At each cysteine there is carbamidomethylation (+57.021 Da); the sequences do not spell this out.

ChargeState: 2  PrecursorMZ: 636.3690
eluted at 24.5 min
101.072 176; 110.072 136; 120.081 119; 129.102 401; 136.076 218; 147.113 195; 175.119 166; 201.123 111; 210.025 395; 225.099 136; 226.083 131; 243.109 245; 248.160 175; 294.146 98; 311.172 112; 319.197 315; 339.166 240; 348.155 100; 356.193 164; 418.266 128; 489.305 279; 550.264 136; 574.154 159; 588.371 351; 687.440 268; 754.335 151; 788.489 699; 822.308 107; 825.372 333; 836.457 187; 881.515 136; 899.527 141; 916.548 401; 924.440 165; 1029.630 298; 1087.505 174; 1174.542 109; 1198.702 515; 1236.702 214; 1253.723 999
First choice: QNLQTVVAVATK (firm)
Mods: none; Elemental formula: C55H98N16O18; Error: -0.8 ppm; Intensity explained: 53%; Cleavages seen: 10 of 11; Species: Acanthamoeba castellanii; Neutral mass: 1270.723 Da; Order not fixed by the main ion series: Q1-N2
Annotation: 101.072 (a1+) | 129.102 (y1-H2O+) | 147.113 (y1+) | 201.123 (internal TV) | 225.099 (b2-H2O+) | 226.083 (b2-NH3+) | 243.109 (b2+) | 248.160 (y2+) | 319.197 (y3+) | 339.166 (b3-NH3+) | 356.193 (b3+) | 418.266 (y4+) | 489.305 (y5+) | 588.371 (y6+) | 687.440 (y7+) | 788.489 (y8+) | 836.457 (b8-H2O+) | 899.527 (y9-NH3+) | 916.548 (y9+) | 1029.630 (y10+)

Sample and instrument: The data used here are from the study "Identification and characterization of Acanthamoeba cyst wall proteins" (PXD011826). Sample origin: Acanthamoeba castellanii str. Neff. Digestion: trypsin.